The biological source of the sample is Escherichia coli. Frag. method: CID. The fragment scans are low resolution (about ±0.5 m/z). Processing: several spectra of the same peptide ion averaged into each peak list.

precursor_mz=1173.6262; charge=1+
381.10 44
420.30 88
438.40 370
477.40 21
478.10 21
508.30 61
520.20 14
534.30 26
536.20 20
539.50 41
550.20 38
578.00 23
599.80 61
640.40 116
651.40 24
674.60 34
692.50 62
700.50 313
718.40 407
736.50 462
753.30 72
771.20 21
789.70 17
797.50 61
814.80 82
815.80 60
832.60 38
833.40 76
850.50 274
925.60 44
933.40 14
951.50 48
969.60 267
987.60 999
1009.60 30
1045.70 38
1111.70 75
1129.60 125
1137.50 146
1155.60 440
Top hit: ADHPLTTPPPK
Chance of being right: 99%
PTMs: none
Elemental formula: C53H84N14O16
Monoisotopic mass: 1172.6190 Da
Matched intensity: 67%
Bond coverage: 4 of 10
Protein match: NADH-quinone oxidoreductase subunit C/D (nuoC, P33599)
Taxon: Escherichia coli
Order taken from the database: A1-D2, P4-L5, P8-K11
Ions assigned:
381.10 44 none
420.30 88 y4-H2O
438.40 370 y4
477.40 21 none
478.10 21 none
508.30 61 none
520.20 14 none
534.30 26 none
536.20 20 none
539.50 41 none
550.20 38 none
578.00 23 none
599.80 61 none
640.40 116 y6
651.40 24 none
674.60 34 none
692.50 62 none
700.50 313 none
718.40 407 b7-H2O
736.50 462 b7 or y7-NH3
753.30 72 none
771.20 21 none
789.70 17 none
797.50 61 none
814.80 82 none
815.80 60 none
832.60 38 none
833.40 76 none
850.50 274 y8
925.60 44 none
933.40 14 none
951.50 48 none
969.60 267 y9-H2O
987.60 999 y9
1009.60 30 b10-H2O
1045.70 38 none
1111.70 75 none
1129.60 125 none
1137.50 146 none
1155.60 440 prec-H2O